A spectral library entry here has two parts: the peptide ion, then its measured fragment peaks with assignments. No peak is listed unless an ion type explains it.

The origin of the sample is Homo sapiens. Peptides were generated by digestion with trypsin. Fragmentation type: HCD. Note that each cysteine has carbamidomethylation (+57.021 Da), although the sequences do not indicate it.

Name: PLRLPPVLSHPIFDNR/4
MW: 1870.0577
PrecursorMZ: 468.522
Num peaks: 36
169.133 89 internal PV-CO
175.119 165 y1
183.149 216 a2
197.129 89 internal PV
211.143 72 b2
225.098 77 internal SH
233.166 163 internal IF-CO
240.667 160 b4++
261.160 129 internal IF
272.134 83 y2-NH3
289.161 541 y2
289.194 442 b5++
320.170 75 internal LSH-H2O
337.721 268 b6++
338.181 95 internal LSH
348.201 97 internal HPI
367.244 287 b3
381.199 156 y6++
387.255 57 b7++
449.732 108 y7++
452.334 146 a4
480.328 480 b4
493.248 60 y8++
534.301 58 internal PVLSH
549.789 137 y9++
551.257 399 y4
592.006 71 y15+++
599.320 97 y10++
647.849 139 y11++
664.343 155 y5
761.393 999 y6
773.500 74 b7
898.455 107 y7
973.619 101 b9
985.482 120 y8
1098.569 57 y9
Assignment confidence: 0.99

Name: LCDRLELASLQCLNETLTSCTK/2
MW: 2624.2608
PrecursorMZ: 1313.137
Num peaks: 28
248.158 154 y2
408.189 315 y3
495.220 487 y4
545.246 85 b4
596.269 668 y5
709.351 357 y6
787.375 312 b6
810.397 387 y7
900.446 175 b7
971.500 392 b8
1053.492 255 y9
1058.510 162 b9
1059.518 187 b9 13C
1119.055 285 y19++
1167.581 133 y20-H2O++
1171.620 278 b10
1299.664 369 b11
1304.139 487 prec-H2O++
1304.625 999 prec-NH3++
1326.581 205 y11
1459.703 132 b12
1544.774 154 a13
1572.778 334 b13
1654.765 194 y14
1686.820 176 b14
1815.849 235 b15
1916.919 274 b16
2029.961 254 b17
Assignment confidence: 0.99

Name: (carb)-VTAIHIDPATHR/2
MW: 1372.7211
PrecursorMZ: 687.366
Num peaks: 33
143.081 51 b1
173.092 15 internal TA
175.119 130 y1
223.155 66 internal IH-CO
226.118 145 b2-H2O
244.129 104 b2
251.150 83 internal IH
297.155 277 b3-H2O
312.178 24 y2
315.166 289 b3
322.188 26 internal AIH
366.176 75 internal HID
413.227 16 y3
423.235 27 internal TAIH
428.252 65 b4
473.746 219 y8++
479.261 17 internal IHID
521.283 23 y9-H2O++
530.288 45 y9++
537.310 22 a5
563.304 22 y5-H2O
564.291 52 y5-NH3
565.306 119 b5
581.314 999 y5
616.329 64 y11++
678.854 31 prec-NH3++
696.342 216 y6
793.419 64 b7
809.424 207 y7
929.464 20 y8-NH3
946.483 329 y8
1059.566 60 y9
1130.603 31 y10
Assignment confidence: 0.99